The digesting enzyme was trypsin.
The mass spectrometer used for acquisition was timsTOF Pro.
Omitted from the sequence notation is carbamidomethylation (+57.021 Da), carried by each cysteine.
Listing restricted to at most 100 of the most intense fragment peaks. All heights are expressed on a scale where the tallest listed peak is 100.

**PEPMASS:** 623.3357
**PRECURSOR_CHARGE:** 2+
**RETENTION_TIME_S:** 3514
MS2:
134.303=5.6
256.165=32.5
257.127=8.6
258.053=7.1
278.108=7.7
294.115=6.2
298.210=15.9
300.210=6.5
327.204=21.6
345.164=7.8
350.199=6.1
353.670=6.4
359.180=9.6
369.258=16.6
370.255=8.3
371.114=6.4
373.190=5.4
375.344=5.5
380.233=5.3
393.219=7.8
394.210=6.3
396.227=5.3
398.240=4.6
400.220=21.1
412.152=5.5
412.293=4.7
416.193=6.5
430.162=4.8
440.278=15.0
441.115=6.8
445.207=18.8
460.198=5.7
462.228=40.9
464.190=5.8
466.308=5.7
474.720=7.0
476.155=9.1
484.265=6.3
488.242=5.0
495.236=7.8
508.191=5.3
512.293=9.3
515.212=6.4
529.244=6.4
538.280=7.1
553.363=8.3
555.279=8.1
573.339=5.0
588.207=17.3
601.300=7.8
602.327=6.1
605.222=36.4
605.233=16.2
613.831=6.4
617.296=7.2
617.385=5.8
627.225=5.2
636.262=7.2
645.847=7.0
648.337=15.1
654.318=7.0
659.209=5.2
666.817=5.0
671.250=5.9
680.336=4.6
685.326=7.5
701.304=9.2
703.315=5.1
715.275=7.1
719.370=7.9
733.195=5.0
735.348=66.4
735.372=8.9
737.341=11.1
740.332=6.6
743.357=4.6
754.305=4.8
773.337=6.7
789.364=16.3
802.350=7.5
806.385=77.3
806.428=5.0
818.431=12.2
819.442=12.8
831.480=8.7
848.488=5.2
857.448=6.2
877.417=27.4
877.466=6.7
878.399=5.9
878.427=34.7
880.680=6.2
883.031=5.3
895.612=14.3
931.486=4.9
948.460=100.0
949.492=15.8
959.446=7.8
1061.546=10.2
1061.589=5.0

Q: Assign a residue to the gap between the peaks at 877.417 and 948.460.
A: The step is 71.043; alanine (A) has residue mass 71.037 and matches it.

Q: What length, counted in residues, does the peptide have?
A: It contains 12 residues.

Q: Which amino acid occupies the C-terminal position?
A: Lysine, i.e. K.

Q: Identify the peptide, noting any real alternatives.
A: ALLAAALCNNSK (almost certain)

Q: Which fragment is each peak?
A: 462.228 = y4; 735.348 = y6; 806.385 = y7; 877.417 = y8; 948.460 = y9; 1061.546 = y10; 298.210 = b3; 440.278 = b5; 445.207 = y4-17; 605.233 = y5-17; 789.364 = y7-17; 412.293 = a5; 256.165 = int(LAA); 327.204 = int(LAAA); 416.193 = int(AALC); 476.155 = int(CNNS)

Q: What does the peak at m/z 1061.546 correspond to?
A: The ion observed at m/z 1061.546 is y10. It represents the last 10 residues (LAAALCNNSK), charge 1+.